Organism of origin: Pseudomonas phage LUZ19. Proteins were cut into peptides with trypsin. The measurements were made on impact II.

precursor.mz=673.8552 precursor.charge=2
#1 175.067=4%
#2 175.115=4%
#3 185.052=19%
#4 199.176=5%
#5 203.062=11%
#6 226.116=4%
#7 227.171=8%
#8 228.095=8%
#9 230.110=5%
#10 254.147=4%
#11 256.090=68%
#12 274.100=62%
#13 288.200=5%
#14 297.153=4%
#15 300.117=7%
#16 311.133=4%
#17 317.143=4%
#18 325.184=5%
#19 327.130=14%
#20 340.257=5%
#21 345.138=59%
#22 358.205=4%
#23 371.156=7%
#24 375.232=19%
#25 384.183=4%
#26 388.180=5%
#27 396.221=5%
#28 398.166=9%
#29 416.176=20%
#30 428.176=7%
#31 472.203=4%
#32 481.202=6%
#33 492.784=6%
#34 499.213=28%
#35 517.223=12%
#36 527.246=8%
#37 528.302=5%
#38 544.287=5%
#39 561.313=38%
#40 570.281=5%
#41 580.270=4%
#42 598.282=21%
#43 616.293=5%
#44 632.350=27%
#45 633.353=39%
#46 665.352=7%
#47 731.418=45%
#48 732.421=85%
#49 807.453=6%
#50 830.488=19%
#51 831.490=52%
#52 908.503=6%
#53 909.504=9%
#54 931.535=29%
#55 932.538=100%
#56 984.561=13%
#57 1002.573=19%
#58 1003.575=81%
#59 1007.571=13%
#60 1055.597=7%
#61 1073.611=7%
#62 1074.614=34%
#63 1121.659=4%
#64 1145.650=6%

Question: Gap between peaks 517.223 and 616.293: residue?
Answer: The residue matching the gap of 99.070 is valine (V), residue mass 99.068.

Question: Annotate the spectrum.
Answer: 185.052 is b2-H2O, 203.062 is b2, 256.090 is b3-H2O, 274.100 is b3, 288.200 is y2, 317.143 is a4, 327.130 is b4-H2O, 345.138 is b4, 358.205 is y3-NH3, 375.232 is y3, 388.180 is a5, 398.166 is b5-H2O, 416.176 is b5, 492.784 is y9-H2O 2+, 499.213 is b6-H2O, 517.223 is b6, 528.302 is y10-H2O 2+, 544.287 is y4-NH3, 561.313 is y4, 598.282 is b7-H2O, 616.293 is b7, 632.350 is y5, 665.352 is p-NH3 2+, 731.418 is y6, 830.488 is y7, 931.535 is y8, 984.561 is y9-H2O, 1002.573 is y9, 1055.597 is y10-H2O, 1073.611 is y10

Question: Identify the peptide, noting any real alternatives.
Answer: DSAAATVVAWSLR - firm

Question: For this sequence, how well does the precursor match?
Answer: Theory gives m/z 673.8568; the error is then -2.3 ppm.

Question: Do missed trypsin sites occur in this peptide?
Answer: It has none.

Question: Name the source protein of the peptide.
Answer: Head-tail connector protein (gp30, A9J7B4), residues 139 to 151.